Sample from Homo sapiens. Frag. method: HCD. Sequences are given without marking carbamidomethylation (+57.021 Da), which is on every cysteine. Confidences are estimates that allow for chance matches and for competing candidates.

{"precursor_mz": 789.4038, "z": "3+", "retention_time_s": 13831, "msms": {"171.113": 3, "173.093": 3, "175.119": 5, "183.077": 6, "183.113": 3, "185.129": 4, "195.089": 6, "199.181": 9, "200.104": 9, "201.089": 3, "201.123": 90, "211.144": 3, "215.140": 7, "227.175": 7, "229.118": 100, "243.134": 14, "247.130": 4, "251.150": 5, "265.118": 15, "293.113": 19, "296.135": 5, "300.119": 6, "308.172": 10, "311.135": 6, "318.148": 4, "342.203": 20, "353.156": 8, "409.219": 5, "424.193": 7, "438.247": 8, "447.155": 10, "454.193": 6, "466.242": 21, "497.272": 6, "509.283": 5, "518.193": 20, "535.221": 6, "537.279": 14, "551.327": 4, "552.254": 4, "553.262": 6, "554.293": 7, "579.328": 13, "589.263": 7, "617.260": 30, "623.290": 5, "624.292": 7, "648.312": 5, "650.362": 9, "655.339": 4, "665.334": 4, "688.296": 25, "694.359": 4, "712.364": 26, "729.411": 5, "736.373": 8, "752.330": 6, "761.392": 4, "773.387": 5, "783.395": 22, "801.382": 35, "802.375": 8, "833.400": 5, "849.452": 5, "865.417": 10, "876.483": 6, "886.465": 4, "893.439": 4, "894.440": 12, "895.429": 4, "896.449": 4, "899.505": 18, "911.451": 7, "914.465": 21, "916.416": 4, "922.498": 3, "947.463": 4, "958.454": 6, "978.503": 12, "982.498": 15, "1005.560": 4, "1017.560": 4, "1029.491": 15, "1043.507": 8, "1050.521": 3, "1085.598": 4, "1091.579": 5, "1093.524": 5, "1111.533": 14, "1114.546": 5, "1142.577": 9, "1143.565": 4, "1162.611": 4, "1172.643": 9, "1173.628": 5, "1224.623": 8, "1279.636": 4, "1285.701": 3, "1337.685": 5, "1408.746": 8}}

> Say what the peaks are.
247.130 is y2, 497.272 is y4, 554.293 is y5, 655.339 is y6, 712.364 is y7, 783.395 is y8, 911.451 is y9, 982.498 is y10, 1111.533 is y11, 1224.623 is y12, 1408.746 is y14, 229.118 is b2, 342.203 is b3, 958.454 is b9, 1029.491 is b10, 1142.577 is b11, 694.359 is y7-H2O, 893.439 is y9-H2O, 894.440 is y9-NH3, 1093.524 is y11-H2O, 201.123 is a2, 296.135 is TGH internal, 300.119 is PSD internal, 308.172 is GHI internal, 318.148 is M[+15.9949]AV internal, 353.156 is GTGH internal, 409.219 is TGHI internal, 447.155 is PSDM[+15.9949] internal, 518.193 is PSDM[+15.9949]A internal, 617.260 is PSDM[+15.9949]AV internal

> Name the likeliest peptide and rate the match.
DLLPSDM[+15.9949]AVALLEAQAGTGHIID - almost certain

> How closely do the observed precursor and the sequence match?
The deviation from the calculated m/z of 789.4018 is +2.6 ppm.

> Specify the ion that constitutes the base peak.
The identity of the m/z 229.118 peak is b2: the first 2 residues (DL), charge 1+.